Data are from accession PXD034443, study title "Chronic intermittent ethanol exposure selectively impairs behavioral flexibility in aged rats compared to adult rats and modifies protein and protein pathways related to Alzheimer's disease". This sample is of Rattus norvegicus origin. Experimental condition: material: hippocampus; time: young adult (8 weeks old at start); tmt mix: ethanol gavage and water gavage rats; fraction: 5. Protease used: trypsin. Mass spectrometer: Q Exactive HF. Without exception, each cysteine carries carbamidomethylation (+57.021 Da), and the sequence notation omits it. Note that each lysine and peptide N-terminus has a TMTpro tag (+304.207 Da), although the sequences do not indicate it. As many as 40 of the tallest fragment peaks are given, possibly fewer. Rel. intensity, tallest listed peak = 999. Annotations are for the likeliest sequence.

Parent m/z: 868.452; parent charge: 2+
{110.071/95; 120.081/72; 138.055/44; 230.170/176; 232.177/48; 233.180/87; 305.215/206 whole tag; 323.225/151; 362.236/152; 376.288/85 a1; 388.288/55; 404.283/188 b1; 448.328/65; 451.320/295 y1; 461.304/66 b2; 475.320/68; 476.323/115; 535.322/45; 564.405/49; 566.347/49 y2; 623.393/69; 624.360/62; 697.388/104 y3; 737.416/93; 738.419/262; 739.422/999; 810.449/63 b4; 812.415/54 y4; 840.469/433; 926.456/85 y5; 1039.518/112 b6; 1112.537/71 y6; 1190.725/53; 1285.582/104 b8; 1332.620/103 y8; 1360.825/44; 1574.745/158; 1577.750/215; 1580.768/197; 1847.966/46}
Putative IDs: {"VGYWNDMDK": 0.99}
PTMs: only the fixed ones; Molecular formula: C66[13C]14H120N14[15N]4O22S; Bonds covered: 8 of 8; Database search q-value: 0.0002; Organism: Rattus norvegicus